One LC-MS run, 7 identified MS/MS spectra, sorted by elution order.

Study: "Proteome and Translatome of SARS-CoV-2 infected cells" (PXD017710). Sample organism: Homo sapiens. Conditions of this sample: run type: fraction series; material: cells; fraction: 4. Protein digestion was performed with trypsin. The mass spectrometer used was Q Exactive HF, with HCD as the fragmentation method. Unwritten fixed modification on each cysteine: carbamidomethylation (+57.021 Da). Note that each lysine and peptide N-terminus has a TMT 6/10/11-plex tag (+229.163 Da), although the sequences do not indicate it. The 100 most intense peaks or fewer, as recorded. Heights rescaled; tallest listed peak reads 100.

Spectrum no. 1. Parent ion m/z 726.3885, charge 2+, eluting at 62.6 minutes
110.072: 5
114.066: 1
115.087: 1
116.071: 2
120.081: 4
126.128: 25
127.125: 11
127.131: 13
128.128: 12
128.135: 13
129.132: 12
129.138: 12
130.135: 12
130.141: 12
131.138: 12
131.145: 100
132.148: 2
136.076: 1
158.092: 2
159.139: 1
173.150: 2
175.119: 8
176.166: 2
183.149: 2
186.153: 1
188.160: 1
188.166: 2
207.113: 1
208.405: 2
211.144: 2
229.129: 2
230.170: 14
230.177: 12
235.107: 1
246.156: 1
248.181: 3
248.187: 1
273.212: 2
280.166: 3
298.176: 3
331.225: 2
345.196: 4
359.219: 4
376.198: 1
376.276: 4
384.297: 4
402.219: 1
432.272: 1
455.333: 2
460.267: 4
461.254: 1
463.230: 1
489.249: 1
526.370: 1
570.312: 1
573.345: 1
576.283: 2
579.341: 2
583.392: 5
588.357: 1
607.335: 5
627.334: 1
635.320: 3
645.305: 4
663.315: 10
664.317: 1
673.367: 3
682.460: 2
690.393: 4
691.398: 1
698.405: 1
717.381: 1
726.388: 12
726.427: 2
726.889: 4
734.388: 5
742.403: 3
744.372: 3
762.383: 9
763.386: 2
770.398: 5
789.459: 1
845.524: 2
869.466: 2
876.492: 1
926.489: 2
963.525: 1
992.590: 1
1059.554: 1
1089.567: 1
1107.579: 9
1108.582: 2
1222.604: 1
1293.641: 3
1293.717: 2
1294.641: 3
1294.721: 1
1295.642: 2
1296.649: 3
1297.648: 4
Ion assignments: 175.12 [y1 +R], 246.16 [y2 +A], 690.39 [y6], 789.46 [y7 +V], 876.49 [y8 +S], 963.53 [y9 +S], 1107.58 [y11 +GS], 345.20 [b1 +D], 402.22 [b2 +G], 489.25 [b3 +S], 576.28 [b4 +S], 663.32 [b5 +S], 762.38 [b6 +V], 1059.55 [b9 +PLS], 158.09 [y1-NH3], 229.13 [y2-NH3], 376.20 [y3-NH3], 463.23 [y4-NH3], 673.37 [y6-NH3], 1089.57 [y11-H2O], 645.31 [b5-H2O], 744.37 [b6-H2O], 461.25 [a3], 635.32 [a5], 734.39 [a6], 717.38 [p-H2O++], 726.39 [p++], 280.17 [PLS-H2O internal], 298.18 [PLS internal], 120.08 [F immonium], 230.17 [cleaved tag], 126.13 [tag reporter], 127.13 [tag reporter], 127.13 [tag reporter], 128.13 [tag reporter], 128.14 [tag reporter], 129.13 [tag reporter], 129.14 [tag reporter], 130.14 [tag reporter], 130.14 [tag reporter], 131.14 [tag reporter], 131.15 [tag reporter], 132.15 [tag reporter isotope], 664.32 [b5 isotope], 691.40 [y6 isotope], 726.89 [p++ isotope], 763.39 [b6 isotope], 1108.58 [y11 isotope]
Plausible peptides:
1) DGSSSVPLSFAR, 0.99
Formula: C60[13C]4H103N16[15N]O21
Bond coverage: 9 of 11
Species: Homo sapiens
Residues the ladder does not order: P7-S9

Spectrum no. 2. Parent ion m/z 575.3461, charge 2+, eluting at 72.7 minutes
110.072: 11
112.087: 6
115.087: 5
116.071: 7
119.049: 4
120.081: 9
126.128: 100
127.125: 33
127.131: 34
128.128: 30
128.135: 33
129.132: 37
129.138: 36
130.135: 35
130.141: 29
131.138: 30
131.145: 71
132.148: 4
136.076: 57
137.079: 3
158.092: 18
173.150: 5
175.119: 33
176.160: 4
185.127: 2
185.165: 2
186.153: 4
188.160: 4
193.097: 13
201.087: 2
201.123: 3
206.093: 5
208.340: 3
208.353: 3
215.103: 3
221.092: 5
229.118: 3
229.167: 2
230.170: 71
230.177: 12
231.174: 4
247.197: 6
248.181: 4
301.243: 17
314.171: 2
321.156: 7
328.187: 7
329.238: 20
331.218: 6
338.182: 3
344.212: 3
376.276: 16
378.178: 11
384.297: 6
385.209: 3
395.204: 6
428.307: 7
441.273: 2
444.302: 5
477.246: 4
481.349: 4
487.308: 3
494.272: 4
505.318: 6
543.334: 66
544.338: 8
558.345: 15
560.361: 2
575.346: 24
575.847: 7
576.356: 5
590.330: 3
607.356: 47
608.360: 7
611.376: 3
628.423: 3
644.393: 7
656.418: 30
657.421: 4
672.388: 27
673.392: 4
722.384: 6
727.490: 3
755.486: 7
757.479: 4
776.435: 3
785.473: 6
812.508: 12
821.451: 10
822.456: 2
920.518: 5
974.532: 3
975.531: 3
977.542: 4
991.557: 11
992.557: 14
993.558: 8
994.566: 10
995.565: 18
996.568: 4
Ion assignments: 175.12 [y1 +R], 338.18 [y2 +Y], 395.20 [y3 +G], 494.27 [y4 +V], 607.36 [y5 +L], 722.38 [y6 +D], 821.45 [y7 +V], 329.24 [b1 +V], 428.31 [b2 +V], 543.33 [b3 +D], 656.42 [b4 +L], 755.49 [b5 +V], 812.51 [b6 +G], 158.09 [y1-NH3], 321.16 [y2-NH3], 378.18 [y3-NH3], 477.25 [y4-NH3], 590.33 [y5-NH3], 301.24 [a1], 628.42 [a4], 727.49 [a5], 575.35 [p++], 193.10 [GY-CO internal], 201.12 [DL-CO internal], 215.10 [VD internal], 221.09 [GY internal], 229.12 [DL internal], 328.19 [VDL internal], 385.21 [DLVG internal], 112.09 [R-NH3 immonium], 136.08 [Y immonium], 230.17 [cleaved tag], 126.13 [tag reporter], 127.13 [tag reporter], 127.13 [tag reporter], 128.13 [tag reporter], 128.14 [tag reporter], 129.13 [tag reporter], 129.14 [tag reporter], 130.14 [tag reporter], 130.14 [tag reporter], 131.14 [tag reporter], 131.15 [tag reporter], 132.15 [tag reporter isotope], 137.08 [Y immonium isotope], 231.17 [cleaved tag isotope], 544.34 [b3 isotope], 575.85 [p++ isotope], 608.36 [y5 isotope], 657.42 [b4 isotope], 822.46 [y7 isotope]
Plausible peptides:
1) VVDLVGYR, 0.99
Formula: C50[13C]4H89N12[15N]O14
Bond coverage: 7 of 7
Species: Homo sapiens
Residues the ladder does not order: none

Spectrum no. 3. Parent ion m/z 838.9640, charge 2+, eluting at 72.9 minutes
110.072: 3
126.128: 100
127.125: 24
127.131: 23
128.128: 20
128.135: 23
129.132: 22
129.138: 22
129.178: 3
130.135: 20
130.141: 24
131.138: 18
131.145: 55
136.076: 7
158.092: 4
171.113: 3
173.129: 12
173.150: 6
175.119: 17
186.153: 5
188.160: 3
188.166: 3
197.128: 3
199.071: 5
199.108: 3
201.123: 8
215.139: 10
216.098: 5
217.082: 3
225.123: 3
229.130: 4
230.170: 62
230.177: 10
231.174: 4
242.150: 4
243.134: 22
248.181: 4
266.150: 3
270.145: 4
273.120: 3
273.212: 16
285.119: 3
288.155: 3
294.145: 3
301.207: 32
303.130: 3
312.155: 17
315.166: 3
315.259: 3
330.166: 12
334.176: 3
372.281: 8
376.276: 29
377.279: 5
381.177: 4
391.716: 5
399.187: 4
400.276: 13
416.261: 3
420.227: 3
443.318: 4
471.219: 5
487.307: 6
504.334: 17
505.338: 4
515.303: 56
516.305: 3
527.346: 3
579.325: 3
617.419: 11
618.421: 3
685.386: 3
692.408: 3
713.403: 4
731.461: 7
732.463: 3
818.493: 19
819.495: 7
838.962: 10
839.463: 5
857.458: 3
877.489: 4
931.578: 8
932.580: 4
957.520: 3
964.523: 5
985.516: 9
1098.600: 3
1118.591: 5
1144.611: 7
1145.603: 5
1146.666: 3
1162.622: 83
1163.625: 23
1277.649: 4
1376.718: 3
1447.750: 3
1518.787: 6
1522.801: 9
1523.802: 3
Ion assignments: 175.12 [y1 +R], 416.26 [y4 +GLA], 579.33 [y5 +Y], 692.41 [y6 +L], 877.49 [y8 +GQ], 964.52 [y9 +S], 1162.62 [y11 +PT], 1277.65 [y12 +D], 1376.72 [y13 +V], 301.21 [b1 +A], 400.28 [b2 +V], 515.30 [b3 +D], 713.40 [b5 +PT], 857.46 [b7 +SG], 985.52 [b8 +Q], 1098.60 [b9 +L], 158.09 [y1-NH3], 229.13 [y2-NH3], 1144.61 [y11-H2O], 273.21 [a1], 372.28 [a2], 487.31 [a3], 957.52 [a8], 838.96 [p++], 171.11 [GL internal], 199.11 [PT internal], 242.15 [QL internal], 273.12 [SGQ internal], 312.16 [VDP internal], 334.18 [LYG internal], 471.22 [PTSGQ internal], 136.08 [Y immonium], 230.17 [cleaved tag], 126.13 [tag reporter], 127.13 [tag reporter], 127.13 [tag reporter], 128.13 [tag reporter], 128.14 [tag reporter], 129.13 [tag reporter], 129.14 [tag reporter], 130.14 [tag reporter], 130.14 [tag reporter], 131.14 [tag reporter], 131.15 [tag reporter], 231.17 [cleaved tag isotope], 516.31 [b3 isotope], 839.46 [p++ isotope], 1163.63 [y11 isotope]
Plausible peptides:
1) AVDPTSGQLYGLAR, 0.99
Formula: C71[13C]4H122N19[15N]O23
Bond coverage: 10 of 13
Species: Homo sapiens
Residues the ladder does not order: P4-T5, G11-A13

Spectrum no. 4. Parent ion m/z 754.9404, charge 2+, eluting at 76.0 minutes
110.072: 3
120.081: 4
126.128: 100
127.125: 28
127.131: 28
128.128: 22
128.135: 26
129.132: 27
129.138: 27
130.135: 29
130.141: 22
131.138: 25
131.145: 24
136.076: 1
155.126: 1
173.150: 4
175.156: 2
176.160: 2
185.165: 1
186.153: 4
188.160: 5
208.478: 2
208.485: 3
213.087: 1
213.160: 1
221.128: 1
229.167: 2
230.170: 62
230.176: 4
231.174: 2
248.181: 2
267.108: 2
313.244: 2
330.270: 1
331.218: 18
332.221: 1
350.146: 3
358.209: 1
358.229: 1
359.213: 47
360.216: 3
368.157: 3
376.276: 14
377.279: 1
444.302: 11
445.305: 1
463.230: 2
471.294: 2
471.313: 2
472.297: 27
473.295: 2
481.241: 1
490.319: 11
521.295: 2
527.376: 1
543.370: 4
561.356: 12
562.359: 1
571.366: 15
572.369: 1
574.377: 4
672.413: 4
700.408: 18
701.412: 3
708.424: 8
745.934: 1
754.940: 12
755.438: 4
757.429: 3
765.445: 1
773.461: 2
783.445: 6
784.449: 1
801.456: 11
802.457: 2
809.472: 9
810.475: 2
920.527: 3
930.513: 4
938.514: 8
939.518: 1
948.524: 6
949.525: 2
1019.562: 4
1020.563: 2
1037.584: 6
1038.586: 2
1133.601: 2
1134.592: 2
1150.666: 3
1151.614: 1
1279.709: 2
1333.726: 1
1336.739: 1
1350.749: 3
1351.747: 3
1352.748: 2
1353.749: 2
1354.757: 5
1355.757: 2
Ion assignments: 376.28 [y1 +K], 490.32 [y2 +N], 561.36 [y3 +A], 708.42 [y4 +F], 809.47 [y5 +T], 938.51 [y6 +E], 1037.58 [y7 +V], 1150.67 [y8 +I], 359.21 [b1 +E], 472.30 [b2 +I], 571.37 [b3 +V], 700.41 [b4 +E], 801.46 [b5 +T], 948.52 [b6 +F], 1019.56 [b7 +A], 1133.60 [b8 +N], 473.30 [y2-NH3], 783.45 [b5-H2O], 930.51 [b6-H2O], 331.22 [a1], 444.30 [a2], 543.37 [a3], 672.41 [a4], 773.46 [a5], 920.53 [a6], 745.93 [p-H2O++], 754.94 [p++], 185.17 [IV-CO internal], 213.16 [IV internal], 120.08 [F immonium], 230.17 [cleaved tag], 126.13 [tag reporter], 127.13 [tag reporter], 127.13 [tag reporter], 128.13 [tag reporter], 128.14 [tag reporter], 129.13 [tag reporter], 129.14 [tag reporter], 130.14 [tag reporter], 130.14 [tag reporter], 131.14 [tag reporter], 131.15 [tag reporter], 231.17 [cleaved tag isotope], 332.22 [a1 isotope], 360.22 [b1 isotope], 377.28 [y1 isotope], 445.31 [a2 isotope], 562.36 [y3 isotope], 572.37 [b3 isotope], 701.41 [b4 isotope], 755.44 [p++ isotope], 784.45 [b5-H2O isotope], 802.46 [b5 isotope], 810.48 [y5 isotope], 939.52 [y6 isotope], 949.53 [b6 isotope], 1020.56 [b7 isotope], 1038.59 [y7 isotope]
Plausible peptides:
1) EIVETFANK, 0.99
Formula: C63[13C]8H115N13[15N]2O20
Bond coverage: 8 of 8
Species: Homo sapiens
Residues the ladder does not order: none

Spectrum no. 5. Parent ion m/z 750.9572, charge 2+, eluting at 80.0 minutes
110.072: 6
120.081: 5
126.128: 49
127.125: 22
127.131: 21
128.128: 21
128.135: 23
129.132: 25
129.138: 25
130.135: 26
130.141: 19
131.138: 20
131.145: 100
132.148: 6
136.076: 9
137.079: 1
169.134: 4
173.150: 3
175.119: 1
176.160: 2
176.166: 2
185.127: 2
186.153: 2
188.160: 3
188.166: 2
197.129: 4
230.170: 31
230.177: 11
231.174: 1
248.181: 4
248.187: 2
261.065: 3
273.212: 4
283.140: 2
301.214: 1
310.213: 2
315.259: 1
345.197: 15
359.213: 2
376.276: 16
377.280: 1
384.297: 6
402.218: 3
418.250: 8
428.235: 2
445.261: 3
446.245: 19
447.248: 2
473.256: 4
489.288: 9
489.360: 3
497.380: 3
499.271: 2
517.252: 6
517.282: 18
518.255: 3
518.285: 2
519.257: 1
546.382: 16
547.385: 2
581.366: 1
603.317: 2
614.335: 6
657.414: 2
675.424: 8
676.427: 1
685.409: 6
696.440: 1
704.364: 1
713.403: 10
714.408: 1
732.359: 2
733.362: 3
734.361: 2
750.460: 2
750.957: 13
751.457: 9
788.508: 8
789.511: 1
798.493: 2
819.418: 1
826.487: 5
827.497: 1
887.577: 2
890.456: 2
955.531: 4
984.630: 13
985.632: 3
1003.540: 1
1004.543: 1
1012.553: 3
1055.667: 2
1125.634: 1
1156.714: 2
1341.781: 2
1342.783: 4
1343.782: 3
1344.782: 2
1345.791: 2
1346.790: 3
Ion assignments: 376.28 [y1 +K], 489.36 [y2 +L], 546.38 [y3 +G], 675.42 [y4 +E], 788.51 [y5 +L], 887.58 [y6 +V], 984.63 [y7 +P], 1055.67 [y8 +A], 1156.71 [y9 +T], 345.20 [b1 +D], 446.25 [b2 +T], 517.28 [b3 +A], 614.34 [b4 +P], 713.40 [b5 +V], 826.49 [b6 +L], 955.53 [b7 +E], 1012.55 [b8 +G], 1125.63 [b9 +L], 657.41 [y4-H2O], 428.24 [b2-H2O], 499.27 [b3-H2O], 418.25 [a2], 489.29 [a3], 685.41 [a5], 798.49 [a6], 750.96 [p++], 169.13 [PV-CO internal], 197.13 [PV internal], 310.21 [PVL internal], 230.17 [cleaved tag], 126.13 [tag reporter], 127.13 [tag reporter], 127.13 [tag reporter], 128.13 [tag reporter], 128.14 [tag reporter], 129.13 [tag reporter], 129.14 [tag reporter], 130.14 [tag reporter], 130.14 [tag reporter], 131.14 [tag reporter], 131.15 [tag reporter], 132.15 [tag reporter isotope], 231.17 [cleaved tag isotope], 377.28 [y1 isotope], 447.25 [b2 isotope], 518.29 [b3 isotope], 547.39 [y3 isotope], 676.43 [y4 isotope], 714.41 [b5 isotope], 751.46 [p++ isotope], 789.51 [y5 isotope], 827.50 [b6 isotope], 985.63 [y7 isotope]
Plausible peptides:
1) DTAPVLEGLK, 0.99
Formula: C62[13C]8H119N13[15N]2O20
Bond coverage: 9 of 9
Species: Homo sapiens
Residues the ladder does not order: none

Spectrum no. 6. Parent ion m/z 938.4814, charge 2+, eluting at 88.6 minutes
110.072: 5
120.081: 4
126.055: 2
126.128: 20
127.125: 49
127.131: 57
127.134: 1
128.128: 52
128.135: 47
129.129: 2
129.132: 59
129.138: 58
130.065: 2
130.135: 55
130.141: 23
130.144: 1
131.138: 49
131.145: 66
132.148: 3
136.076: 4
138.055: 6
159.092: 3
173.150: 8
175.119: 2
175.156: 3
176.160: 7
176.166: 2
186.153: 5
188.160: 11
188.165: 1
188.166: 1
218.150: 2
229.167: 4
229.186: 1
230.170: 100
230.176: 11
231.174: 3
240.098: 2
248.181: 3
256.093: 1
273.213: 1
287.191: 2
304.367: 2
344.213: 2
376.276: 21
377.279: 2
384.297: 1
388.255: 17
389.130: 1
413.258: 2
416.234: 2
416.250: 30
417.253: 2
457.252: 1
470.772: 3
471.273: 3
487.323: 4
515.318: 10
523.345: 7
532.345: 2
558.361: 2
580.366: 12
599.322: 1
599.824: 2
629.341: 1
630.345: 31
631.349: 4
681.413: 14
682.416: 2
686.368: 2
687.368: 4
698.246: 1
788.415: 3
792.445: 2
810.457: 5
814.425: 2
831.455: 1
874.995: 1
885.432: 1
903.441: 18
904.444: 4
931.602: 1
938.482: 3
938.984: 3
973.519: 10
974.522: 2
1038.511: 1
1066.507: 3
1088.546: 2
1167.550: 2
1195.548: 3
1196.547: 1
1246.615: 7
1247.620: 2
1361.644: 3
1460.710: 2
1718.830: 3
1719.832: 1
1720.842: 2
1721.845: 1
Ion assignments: 376.28 [y1 +K], 523.35 [y2 +F], 580.37 [y3 +G], 681.41 [y4 +T], 810.46 [y5 +E], 973.52 [y6 +Y], 1088.55 [y7 +D], 1246.62 [y9 +GT], 1361.64 [y10 +D], 1460.71 [y11 +V], 416.25 [b1 +W], 515.32 [b2 +V], 630.35 [b3 +D], 687.37 [b4 +G], 788.42 [b5 +T], 903.44 [b6 +D], 1066.51 [b7 +Y], 1195.55 [b8 +E], 792.45 [y5-H2O], 885.43 [b6-H2O], 388.26 [a1], 487.32 [a2], 1038.51 [a7], 1167.55 [a8], 938.48 [p++], 389.13 [DGTD internal], 120.08 [F immonium], 136.08 [Y immonium], 159.09 [W immonium], 230.17 [cleaved tag], 126.13 [tag reporter], 127.13 [tag reporter], 127.13 [tag reporter], 127.13 [tag reporter], 128.13 [tag reporter], 128.14 [tag reporter], 129.13 [tag reporter], 129.13 [tag reporter], 129.14 [tag reporter], 130.14 [tag reporter], 130.14 [tag reporter], 130.14 [tag reporter], 131.14 [tag reporter], 131.15 [tag reporter], 132.15 [tag reporter isotope], 231.17 [cleaved tag isotope], 377.28 [y1 isotope], 417.25 [b1 isotope], 631.35 [b3 isotope], 682.42 [y4 isotope], 904.44 [b6 isotope], 938.98 [p++ isotope], 974.52 [y6 isotope], 1196.55 [b8 isotope], 1247.62 [y9 isotope]
Plausible peptides:
1) WVDGTDYETGFK, 0.99
Formula: C81[13C]8H128N16[15N]2O26
Bond coverage: 11 of 11
Species: Homo sapiens
Residues the ladder does not order: none

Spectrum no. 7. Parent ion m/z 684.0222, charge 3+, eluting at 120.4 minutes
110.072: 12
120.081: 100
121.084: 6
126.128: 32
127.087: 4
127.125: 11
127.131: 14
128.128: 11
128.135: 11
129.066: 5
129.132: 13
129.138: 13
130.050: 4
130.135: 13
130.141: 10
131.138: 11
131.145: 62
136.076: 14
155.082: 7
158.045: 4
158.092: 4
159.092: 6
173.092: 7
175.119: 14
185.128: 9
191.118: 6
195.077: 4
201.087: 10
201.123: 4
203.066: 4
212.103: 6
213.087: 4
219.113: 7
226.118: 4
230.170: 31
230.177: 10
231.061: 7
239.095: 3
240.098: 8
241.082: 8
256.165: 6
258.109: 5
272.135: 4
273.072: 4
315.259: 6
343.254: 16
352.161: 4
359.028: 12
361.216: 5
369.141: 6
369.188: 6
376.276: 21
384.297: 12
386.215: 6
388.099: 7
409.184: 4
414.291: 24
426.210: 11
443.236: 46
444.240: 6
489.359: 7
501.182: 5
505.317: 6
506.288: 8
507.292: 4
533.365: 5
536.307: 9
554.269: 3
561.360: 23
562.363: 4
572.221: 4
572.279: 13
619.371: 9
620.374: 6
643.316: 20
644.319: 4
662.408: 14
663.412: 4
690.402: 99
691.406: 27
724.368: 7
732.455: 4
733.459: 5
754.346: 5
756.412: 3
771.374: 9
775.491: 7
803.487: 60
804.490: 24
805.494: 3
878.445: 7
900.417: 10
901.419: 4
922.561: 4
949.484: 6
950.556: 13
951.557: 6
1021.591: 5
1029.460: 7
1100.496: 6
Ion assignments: 175.12 [y1 +R], 386.22 [y3 +PN], 443.24 [y4 +G], 572.28 [y5 +E], 643.32 [y6 +A], 771.37 [y7 +Q], 900.42 [y8 +E], 1029.46 [y9 +E], 1100.50 [y10 +A], 343.25 [b1 +L], 414.29 [b2 +A], 561.36 [b3 +F], 690.40 [b4 +E], 803.49 [b5 +L], 950.56 [b6 +F], 1021.59 [b7 +A], 158.09 [y1-NH3], 272.14 [y2-NH3], 369.19 [y3-NH3], 426.21 [y4-NH3], 554.27 [y5-H2O], 754.35 [y7-NH3], 315.26 [a1], 533.37 [a3], 662.41 [a4], 775.49 [a5], 922.56 [a6], 127.09 [GP-CO internal], 155.08 [GP internal], 173.09 [AE-CO internal], 191.12 [AF-CO internal], 201.09 [AE internal], 212.10 [PN internal], 219.11 [AF internal], 240.10 [EQ-H2O internal], 258.11 [EQ internal], 120.08 [F immonium], 230.17 [cleaved tag], 126.13 [tag reporter], 127.13 [tag reporter], 127.13 [tag reporter], 128.13 [tag reporter], 128.14 [tag reporter], 129.13 [tag reporter], 129.14 [tag reporter], 130.14 [tag reporter], 130.14 [tag reporter], 131.14 [tag reporter], 131.15 [tag reporter], 121.08 [F immonium isotope], 444.24 [y4 isotope], 562.36 [b3 isotope], 644.32 [y6 isotope], 663.41 [a4 isotope], 691.41 [b4 isotope], 804.49 [b5 isotope], 805.49 [b5 2nd isotope], 901.42 [y8 isotope], 951.56 [b6 isotope]
Plausible peptides:
1) LAFELFAEEQAEGPNR, 0.99
Formula: C89[13C]4H141N22[15N]O29
Bond coverage: 14 of 15
Species: Homo sapiens
Residues the ladder does not order: P14-N15